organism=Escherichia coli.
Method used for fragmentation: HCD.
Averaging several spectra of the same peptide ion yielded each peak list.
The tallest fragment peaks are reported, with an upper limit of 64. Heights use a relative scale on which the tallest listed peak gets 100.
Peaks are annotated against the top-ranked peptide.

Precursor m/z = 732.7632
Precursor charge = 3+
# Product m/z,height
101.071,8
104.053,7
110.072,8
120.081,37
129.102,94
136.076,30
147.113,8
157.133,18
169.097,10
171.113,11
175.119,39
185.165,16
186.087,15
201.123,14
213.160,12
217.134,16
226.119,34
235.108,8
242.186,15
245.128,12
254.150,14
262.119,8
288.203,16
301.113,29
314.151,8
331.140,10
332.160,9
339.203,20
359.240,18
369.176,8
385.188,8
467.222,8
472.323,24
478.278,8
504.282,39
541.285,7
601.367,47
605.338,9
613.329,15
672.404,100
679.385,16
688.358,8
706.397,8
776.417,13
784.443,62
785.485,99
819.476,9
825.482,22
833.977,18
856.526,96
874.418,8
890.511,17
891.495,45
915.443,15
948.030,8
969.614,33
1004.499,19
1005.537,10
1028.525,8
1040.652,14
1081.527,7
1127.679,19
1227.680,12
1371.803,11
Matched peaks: 175.119 [y1]; 288.203 [y2]; 359.240 [y3]; 472.323 [y4]; 601.367 [y5]; 672.404 [y6]; 785.485 [y7]; 856.526 [y8]; 969.614 [y9]; 1040.652 [y10]; 1127.679 [y11]; 1371.803 [y13]; 213.160 [b2]; 825.482 [b8]; 1227.680 [b12]; 706.397 [b14++]; 605.338 [b12-H2O++]; 185.165 [a2]; 169.097 [internal-PA]; 217.134 [internal-PF-CO]; 235.108 [internal-FS]; 242.186 [internal-LK]; 245.128 [internal-PF]; 314.151 [internal-PFS-H2O]; 332.160 [internal-PFS]; 101.071 [imm. Q]; 120.081 [imm. F]
Ranked matches:
1. VLKPASQTPFSALALAELAIR (confidence 99%)
Modifications: none
Chemical formula: C101H170N26O28
Calculated mass: 2195.2678 Da
Explained intensity: 51%
Protein's organism: Escherichia coli
Residues whose order the peaks leave open: V1-L2, K3-T8, P9-F10